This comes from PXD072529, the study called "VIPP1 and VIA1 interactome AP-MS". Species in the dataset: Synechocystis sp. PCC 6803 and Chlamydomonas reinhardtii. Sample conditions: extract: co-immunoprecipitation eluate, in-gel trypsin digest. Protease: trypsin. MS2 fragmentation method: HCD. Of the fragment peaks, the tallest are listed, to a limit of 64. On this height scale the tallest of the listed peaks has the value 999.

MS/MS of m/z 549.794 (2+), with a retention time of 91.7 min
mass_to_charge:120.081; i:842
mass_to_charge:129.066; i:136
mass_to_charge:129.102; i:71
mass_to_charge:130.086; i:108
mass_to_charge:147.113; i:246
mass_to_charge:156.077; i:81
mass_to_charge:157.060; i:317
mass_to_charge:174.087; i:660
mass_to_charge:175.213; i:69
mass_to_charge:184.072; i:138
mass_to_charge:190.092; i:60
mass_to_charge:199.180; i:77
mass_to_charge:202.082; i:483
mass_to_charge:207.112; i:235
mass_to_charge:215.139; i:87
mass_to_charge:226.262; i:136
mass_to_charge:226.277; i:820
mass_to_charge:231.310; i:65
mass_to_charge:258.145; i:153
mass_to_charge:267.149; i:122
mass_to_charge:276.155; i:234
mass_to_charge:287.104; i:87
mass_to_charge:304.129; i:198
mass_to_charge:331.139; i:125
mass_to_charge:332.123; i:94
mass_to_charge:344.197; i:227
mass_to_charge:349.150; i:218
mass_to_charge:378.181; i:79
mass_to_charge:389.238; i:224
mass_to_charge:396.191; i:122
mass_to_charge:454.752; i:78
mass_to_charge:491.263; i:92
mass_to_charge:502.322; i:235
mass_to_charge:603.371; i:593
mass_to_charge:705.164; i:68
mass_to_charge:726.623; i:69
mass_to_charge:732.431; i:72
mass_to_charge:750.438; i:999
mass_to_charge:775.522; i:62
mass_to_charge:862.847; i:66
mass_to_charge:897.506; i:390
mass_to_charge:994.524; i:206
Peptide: NSFFTLLEK (confident, 99%)
Calculated monoisotopic mass: 1097.5757 Da | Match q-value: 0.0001 | Species: Chlamydomonas reinhardtii | Neutral mass: 1097.573 Da | Order not fixed by the main ion series: N1-S2
Assigned peaks: 147.113: y1 +K | 276.155: y2 +E | 389.238: y3 +L | 502.322: y4 +L | 603.371: y5 +T | 750.438: y6 +F | 897.506: y7 +F | 202.082: b2 +NS | 349.150: b3 +F | 129.102: y1-H2O | 130.086: y1-NH3 | 258.145: y2-H2O | 732.431: y6-H2O | 184.072: b2-H2O | 331.139: b3-H2O | 332.123: b3-NH3 | 174.087: a2 | 215.139: int(TL) | 378.181: int(FFT-H2O) | 396.191: int(FFT) | 120.081: imm(F)